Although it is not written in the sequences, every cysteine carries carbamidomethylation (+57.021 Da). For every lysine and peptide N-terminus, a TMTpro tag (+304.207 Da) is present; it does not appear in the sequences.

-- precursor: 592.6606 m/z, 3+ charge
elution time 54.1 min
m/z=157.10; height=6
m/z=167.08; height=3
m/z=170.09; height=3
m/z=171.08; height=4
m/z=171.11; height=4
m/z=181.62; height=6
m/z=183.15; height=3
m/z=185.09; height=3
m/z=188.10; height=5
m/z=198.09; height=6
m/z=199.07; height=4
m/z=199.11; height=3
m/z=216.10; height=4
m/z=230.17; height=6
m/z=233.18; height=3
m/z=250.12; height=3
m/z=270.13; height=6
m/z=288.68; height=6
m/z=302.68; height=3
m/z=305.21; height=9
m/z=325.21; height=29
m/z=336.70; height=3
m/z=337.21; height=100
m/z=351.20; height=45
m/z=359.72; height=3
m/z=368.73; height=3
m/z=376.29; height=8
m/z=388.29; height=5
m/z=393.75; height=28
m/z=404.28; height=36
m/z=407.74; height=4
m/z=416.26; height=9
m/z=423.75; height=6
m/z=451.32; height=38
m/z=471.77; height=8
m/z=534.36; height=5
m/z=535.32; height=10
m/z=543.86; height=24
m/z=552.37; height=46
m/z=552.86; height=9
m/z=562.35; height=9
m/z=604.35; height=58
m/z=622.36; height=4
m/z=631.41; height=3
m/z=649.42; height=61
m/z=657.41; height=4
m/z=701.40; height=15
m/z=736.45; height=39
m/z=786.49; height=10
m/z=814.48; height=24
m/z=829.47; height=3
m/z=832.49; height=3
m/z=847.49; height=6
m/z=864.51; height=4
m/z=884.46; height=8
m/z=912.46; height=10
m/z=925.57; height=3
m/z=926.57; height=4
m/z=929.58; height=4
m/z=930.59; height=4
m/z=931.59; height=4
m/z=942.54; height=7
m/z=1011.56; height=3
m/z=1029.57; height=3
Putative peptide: VMS(+79.97)PLQSPTK
ID confidence: firm, 99%
Could also be: nothing close
Elemental formula: C63[13C]14H133N14[15N]4O24PS
Calculated monoisotopic mass: 1774.9550 Da
Precursor error: +2.8 ppm
Matched intensity: 58%
Bonds covered: 7 of 9
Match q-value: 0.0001
Source protein: Pleckstrin homology domain-containing family A member 7 (Plekha7, Q3UIL6)
Stretches of unproven order: S3-L5
Ions assigned: 157.10 = SP-CO internal, 167.08 = SP-H2O internal, 171.11 = PT-CO internal, 185.09 = SP internal, 188.10 = QS-CO internal, 198.09 = QS-H2O internal, 199.11 = PT internal, 216.10 = QS internal, 305.21 = cleaved tag, 325.21 = y3++, 359.72 = y4-H2O++, 368.73 = y4++, 376.29 = a1, 404.28 = b1, 423.75 = y5-H2O++, 451.32 = y1, 534.36 = y2-H2O, 535.32 = b2, 552.37 = y2, 604.35 = b3-H3PO4, 631.41 = y3-H2O, 649.42 = y3, 701.40 = b4-H3PO4, 736.45 = y4, 814.48 = b5-H3PO4, 847.49 = y5-NH3, 864.51 = y5, 884.46 = a5, 912.46 = b5, 942.54 = b6-H3PO4, 1029.57 = b7-H3PO4

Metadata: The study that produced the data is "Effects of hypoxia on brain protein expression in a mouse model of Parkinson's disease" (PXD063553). Origin (species): Mus musculus. Conditions of this sample: strain: C57BL/6J; material: substantia nigra; extract: phosphopeptide enrichment (Fe-NTA); method: TMTpro multiplex, Orbitrap LC-MS/MS; mixed conditions: alpha-synuclein monomer or preformed fibril injection, normoxia (21% oxygen) or hypoxia (11% oxygen). The peptides come from proteins digested with trypsin. Which fragmentation method? HCD.